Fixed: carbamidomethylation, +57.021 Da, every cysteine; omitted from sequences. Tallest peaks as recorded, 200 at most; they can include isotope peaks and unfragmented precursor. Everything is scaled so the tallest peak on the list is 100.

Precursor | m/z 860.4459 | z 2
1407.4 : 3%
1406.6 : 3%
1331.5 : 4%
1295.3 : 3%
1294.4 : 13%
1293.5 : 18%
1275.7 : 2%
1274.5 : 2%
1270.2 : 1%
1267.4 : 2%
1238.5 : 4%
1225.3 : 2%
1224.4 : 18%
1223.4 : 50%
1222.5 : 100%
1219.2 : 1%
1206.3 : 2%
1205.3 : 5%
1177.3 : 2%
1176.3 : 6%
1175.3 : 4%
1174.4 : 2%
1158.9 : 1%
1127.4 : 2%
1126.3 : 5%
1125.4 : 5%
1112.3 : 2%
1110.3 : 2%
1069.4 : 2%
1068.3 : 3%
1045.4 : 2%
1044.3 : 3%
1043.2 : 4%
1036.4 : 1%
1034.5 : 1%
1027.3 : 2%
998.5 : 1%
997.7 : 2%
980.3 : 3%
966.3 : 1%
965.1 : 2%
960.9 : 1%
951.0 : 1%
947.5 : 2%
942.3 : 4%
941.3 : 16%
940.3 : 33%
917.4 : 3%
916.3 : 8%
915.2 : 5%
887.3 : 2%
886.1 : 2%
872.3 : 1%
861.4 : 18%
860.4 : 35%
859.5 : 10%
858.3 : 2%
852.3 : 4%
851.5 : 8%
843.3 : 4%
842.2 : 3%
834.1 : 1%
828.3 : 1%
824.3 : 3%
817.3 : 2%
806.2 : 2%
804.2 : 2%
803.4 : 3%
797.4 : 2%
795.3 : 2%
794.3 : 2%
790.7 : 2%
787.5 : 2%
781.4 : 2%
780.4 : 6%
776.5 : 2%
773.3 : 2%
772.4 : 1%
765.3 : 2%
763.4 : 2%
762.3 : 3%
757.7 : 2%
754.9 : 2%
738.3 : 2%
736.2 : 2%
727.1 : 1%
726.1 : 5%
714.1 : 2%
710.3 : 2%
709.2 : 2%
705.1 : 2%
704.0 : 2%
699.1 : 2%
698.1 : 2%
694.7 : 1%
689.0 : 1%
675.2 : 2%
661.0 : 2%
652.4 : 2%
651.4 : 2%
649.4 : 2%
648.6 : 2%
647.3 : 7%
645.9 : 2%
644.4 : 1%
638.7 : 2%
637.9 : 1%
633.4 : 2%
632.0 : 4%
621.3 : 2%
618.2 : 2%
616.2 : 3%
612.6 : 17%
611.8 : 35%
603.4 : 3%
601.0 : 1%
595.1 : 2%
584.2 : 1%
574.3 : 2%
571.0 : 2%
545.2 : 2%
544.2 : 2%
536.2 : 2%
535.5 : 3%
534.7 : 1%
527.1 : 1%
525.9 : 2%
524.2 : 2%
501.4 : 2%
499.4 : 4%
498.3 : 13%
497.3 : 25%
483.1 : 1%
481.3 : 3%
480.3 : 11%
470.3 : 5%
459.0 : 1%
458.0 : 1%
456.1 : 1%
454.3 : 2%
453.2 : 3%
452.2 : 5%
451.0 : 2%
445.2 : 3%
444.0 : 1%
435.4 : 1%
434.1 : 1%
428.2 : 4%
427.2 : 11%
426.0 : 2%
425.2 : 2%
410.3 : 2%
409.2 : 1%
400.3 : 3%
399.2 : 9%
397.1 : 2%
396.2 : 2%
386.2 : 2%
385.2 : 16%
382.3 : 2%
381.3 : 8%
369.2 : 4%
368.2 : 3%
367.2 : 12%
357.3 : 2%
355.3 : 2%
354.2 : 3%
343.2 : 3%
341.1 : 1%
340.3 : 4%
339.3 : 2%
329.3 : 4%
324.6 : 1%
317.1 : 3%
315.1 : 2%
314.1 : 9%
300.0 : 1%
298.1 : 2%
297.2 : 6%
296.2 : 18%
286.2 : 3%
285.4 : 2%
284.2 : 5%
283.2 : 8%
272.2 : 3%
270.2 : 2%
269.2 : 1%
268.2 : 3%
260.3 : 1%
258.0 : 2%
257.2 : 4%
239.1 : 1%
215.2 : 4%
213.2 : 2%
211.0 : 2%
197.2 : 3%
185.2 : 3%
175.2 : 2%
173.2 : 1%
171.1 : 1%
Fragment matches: 272.2 = y2, 497.3 = y4, 843.3 = y7, 940.3 = y8, 1068.3 = y9, 1125.4 = y10, 1222.5 = y11, 611.8 = y11^2+, 1293.5 = y12, 1406.6 = y13, 215.2 = b2, 314.1 = b3, 427.2 = b4, 780.4 = b8, 296.2 = b3-H2O, 480.3 = b5-H2O, 762.3 = b8-H2O, 286.2 = a3, 399.2 = a4, 470.3 = a5, 428.2 = b4 isotope, 481.3 = b5-H2O isotope, 781.4 = b8 isotope, 941.3 = y8 isotope, 1069.4 = y9 isotope, 1294.4 = y12 isotope, 1407.4 = y13 isotope
Hits:
#1 LTVLAPGQPACDPQPR (99%)
Modified residues: only the fixed ones | Chemical formula: C74H122N22O23S | Explained intensity: 38% | Cleavages seen: 10 of 15 | Order not shown by the fragments: L1-T2, A10-D12, P13-Q14, P15-R16

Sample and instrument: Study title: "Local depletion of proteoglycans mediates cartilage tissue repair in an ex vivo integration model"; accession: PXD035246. Species sampled: Sus scrofa domesticus. The sample: material: articular cartilage explant; medium: SILAC DMEM with 10% dialyzed FBS, heavy arginine and lysine. Digested with trypsin. Tandem mass spectra were obtained on Orbitrap Fusion Lumos by means of HCD fragmentation. Expect fragment mass errors of up to 0.5 m/z.